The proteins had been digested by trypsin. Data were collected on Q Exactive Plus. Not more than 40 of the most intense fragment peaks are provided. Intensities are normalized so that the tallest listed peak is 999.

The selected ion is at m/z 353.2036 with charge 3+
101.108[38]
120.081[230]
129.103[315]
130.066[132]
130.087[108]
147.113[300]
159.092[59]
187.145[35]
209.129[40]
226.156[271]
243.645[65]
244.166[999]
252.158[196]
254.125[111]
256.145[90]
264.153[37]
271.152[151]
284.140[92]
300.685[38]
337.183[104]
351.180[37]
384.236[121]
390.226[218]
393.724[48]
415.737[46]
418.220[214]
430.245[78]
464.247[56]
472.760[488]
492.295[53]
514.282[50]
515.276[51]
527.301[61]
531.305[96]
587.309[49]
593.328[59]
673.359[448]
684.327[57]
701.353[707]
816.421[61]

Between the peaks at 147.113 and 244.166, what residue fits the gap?
The interval measures 97.053 and matches proline (P), residue mass 97.053.

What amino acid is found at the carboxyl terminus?
Lysine, symbol K.

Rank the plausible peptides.
INRFPWPK (0.99)

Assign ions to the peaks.
147.11 is y1 | 244.17 is y2 | 430.25 is y3 | 527.30 is y4 | 264.15 is y4 2+ | 415.74 is y6 2+ | 472.76 is y7 2+ | 384.24 is b3 | 531.31 is b4 | 129.10 is y1-H2O | 130.09 is y1-NH3 | 226.16 is y2-H2O | 464.25 is y7-NH3 2+ | 514.28 is b4-NH3 | 256.15 is internal PW-CO | 271.15 is internal NR | 284.14 is internal PW | 418.22 is internal NRF | 515.28 is internal NRFP | 587.31 is internal RFPW | 101.11 is imm. K | 120.08 is imm. F | 159.09 is imm. W